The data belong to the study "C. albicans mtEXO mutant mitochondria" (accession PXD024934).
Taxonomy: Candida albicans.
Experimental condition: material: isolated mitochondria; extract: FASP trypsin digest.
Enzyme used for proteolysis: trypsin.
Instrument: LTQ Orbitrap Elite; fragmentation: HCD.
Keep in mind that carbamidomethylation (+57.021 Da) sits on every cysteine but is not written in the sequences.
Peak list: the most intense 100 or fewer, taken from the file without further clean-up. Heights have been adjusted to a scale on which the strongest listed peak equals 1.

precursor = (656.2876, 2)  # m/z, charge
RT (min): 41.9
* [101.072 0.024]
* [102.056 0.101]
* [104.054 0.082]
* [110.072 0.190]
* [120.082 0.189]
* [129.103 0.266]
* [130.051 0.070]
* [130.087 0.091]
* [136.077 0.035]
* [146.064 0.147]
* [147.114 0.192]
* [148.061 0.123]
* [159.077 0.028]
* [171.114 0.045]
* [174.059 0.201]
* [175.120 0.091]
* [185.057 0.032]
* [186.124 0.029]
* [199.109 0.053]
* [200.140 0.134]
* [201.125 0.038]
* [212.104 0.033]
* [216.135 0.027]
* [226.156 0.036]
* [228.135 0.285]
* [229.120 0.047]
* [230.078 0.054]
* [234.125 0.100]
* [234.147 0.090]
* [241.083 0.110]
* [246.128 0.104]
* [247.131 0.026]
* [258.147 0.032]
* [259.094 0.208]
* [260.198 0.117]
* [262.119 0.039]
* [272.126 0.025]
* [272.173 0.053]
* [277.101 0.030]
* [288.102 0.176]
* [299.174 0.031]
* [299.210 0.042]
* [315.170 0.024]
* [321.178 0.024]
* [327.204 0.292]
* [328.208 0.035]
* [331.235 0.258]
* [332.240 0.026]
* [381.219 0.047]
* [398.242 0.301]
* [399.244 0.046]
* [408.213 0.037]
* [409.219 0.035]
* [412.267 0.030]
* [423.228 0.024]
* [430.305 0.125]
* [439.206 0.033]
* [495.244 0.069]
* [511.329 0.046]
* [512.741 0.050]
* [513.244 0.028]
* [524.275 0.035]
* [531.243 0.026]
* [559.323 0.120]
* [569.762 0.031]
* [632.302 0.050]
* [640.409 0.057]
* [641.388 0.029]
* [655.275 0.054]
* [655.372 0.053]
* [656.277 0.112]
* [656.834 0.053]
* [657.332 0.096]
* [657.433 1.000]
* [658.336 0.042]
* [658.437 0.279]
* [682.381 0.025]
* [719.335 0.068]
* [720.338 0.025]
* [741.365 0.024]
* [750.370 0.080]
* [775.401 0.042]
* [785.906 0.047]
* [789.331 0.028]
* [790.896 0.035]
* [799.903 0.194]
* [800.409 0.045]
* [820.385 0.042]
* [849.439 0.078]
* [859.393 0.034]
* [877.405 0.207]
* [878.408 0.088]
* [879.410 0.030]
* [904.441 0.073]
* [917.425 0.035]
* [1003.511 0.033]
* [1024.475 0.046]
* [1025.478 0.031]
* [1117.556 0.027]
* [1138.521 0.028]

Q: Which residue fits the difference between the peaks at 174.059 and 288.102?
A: A residue mass of 114.043, that of asparagine (N), matches the observed gap of 114.043.

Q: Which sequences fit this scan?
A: (ac)-MNFGTSHSSSSK
Confidence in the match: 0.99

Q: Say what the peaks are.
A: y1 (147.114), y2 (234.147), y3 (321.178), y4 (408.213), y5 (495.244), y6 (632.302), y7 (719.335), y8 (820.385), y9 (877.405), y9^2 (439.206), y10 (1024.475), y10^2 (512.741), y11 (1138.521), y11^2 (569.762), b1 (174.059), b2 (288.102), y1-H2O (129.103), y1-NH3 (130.087), y2-H2O (216.135), y9-H2O (859.393), a1 (146.064), M immonium (104.054), H immonium (110.072), F immonium (120.082), y10^2+i (513.244), y7+i (720.338), y9+i (878.408), y9+2i (879.410), y10+i (1025.478)

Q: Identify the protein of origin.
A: non-specific serine/threonine protein kinase (YCK22, A0A1D8PI35), residues 1 to 12.

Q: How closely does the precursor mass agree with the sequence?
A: Referenced to the computed m/z of 656.2853, the error is +3.5 ppm.